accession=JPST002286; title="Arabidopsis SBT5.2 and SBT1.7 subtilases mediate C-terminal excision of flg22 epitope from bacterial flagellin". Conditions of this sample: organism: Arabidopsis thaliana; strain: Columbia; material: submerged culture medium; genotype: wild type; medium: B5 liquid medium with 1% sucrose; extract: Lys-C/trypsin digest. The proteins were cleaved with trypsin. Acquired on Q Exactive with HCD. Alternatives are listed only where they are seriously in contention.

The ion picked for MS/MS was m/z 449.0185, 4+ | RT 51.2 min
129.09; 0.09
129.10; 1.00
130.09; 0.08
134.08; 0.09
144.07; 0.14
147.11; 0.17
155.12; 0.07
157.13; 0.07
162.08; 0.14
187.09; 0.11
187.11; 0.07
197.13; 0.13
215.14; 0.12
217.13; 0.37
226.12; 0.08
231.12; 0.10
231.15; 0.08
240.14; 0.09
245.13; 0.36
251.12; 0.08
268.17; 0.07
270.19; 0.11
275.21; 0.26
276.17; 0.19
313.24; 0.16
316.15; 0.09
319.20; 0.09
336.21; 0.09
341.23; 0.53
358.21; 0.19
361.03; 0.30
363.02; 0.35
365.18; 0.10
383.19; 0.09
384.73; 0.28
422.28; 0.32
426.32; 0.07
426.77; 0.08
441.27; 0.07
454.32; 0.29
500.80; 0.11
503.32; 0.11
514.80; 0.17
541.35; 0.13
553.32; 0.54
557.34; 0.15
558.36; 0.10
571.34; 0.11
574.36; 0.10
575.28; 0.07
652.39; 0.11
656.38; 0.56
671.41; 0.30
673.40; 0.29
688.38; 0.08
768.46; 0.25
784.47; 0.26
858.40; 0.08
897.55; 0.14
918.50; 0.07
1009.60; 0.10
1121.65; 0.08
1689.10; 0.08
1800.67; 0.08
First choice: RLALSDKPFLVMFKK (0.99)
Monoisotopic mass: 1792.0433 Da
Matched intensity: 47%
Bonds covered: 13 of 14
Precursor neutral mass: 1792.045 Da
Fragment ions:
129.09; 0.09 n/a
129.10; 1.00 y(1)-H2O+
130.09; 0.08 y(1)-NH3+
134.08; 0.09 n/a
144.07; 0.14 n/a
147.11; 0.17 y(1)+
155.12; 0.07 n/a
157.13; 0.07 n/a
162.08; 0.14 n/a
187.09; 0.11 n/a
187.11; 0.07 n/a
197.13; 0.13 n/a
215.14; 0.12 n/a
217.13; 0.37 n/a
226.12; 0.08 n/a
231.12; 0.10 n/a
231.15; 0.08 n/a
240.14; 0.09 n/a
245.13; 0.36 n/a
251.12; 0.08 n/a
268.17; 0.07 n/a
270.19; 0.11 b(2)+
275.21; 0.26 y(2)+
276.17; 0.19 n/a
313.24; 0.16 a(3)+
316.15; 0.09 int LSD
319.20; 0.09 n/a
336.21; 0.09 n/a
341.23; 0.53 b(3)+
358.21; 0.19 int PFL
361.03; 0.30 n/a
363.02; 0.35 n/a
365.18; 0.10 n/a
383.19; 0.09 n/a
384.73; 0.28 n/a
422.28; 0.32 y(3)+
426.32; 0.07 a(4)+
426.77; 0.08 n/a
441.27; 0.07 b(8)++
454.32; 0.29 b(4)+
500.80; 0.11 n/a
503.32; 0.11 n/a
514.80; 0.17 b(9)++
541.35; 0.13 b(5)+
553.32; 0.54 y(4)+
557.34; 0.15 n/a
558.36; 0.10 n/a
571.34; 0.11 b(10)++
574.36; 0.10 n/a
575.28; 0.07 n/a
652.39; 0.11 y(5)+
656.38; 0.56 b(6)+
671.41; 0.30 n/a
673.40; 0.29 n/a
688.38; 0.08 n/a
768.46; 0.25 n/a
784.47; 0.26 b(7)+
858.40; 0.08 n/a
897.55; 0.14 n/a
918.50; 0.07 n/a
1009.60; 0.10 y(8)+
1121.65; 0.08 n/a
1689.10; 0.08 n/a
1800.67; 0.08 n/a